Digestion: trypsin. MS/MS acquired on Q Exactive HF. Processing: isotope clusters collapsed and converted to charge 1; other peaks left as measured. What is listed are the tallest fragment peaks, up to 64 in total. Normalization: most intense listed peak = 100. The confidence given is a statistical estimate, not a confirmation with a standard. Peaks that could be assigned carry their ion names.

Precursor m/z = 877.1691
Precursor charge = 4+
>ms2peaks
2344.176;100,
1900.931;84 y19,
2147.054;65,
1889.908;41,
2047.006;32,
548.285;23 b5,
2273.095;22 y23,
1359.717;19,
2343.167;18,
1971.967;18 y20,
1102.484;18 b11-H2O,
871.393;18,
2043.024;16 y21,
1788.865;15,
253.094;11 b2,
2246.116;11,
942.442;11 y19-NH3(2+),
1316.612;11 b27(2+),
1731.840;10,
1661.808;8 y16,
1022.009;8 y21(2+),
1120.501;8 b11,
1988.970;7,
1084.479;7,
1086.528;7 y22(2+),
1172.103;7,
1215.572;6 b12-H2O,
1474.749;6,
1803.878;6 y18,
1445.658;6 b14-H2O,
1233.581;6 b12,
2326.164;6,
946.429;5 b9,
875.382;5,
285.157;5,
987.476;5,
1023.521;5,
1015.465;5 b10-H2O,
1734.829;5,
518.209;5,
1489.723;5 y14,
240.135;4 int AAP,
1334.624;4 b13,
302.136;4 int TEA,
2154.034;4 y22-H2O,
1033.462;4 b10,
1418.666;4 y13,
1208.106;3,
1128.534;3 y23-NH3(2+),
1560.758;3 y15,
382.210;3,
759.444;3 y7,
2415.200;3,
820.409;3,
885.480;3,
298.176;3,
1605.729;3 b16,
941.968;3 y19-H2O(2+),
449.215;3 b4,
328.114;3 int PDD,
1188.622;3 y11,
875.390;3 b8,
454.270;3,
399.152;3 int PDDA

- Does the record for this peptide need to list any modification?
  None.

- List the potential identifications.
  DHPVVPDDASSLTEAAPAATAADDKADDKAANLDK, confident

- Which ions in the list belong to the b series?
  b2, b4, b5, b8, b9, b10, b11, b12, b13, b16 and b27.

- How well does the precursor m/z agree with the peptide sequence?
  Error -0.6 ppm vs. calculated m/z 877.1696.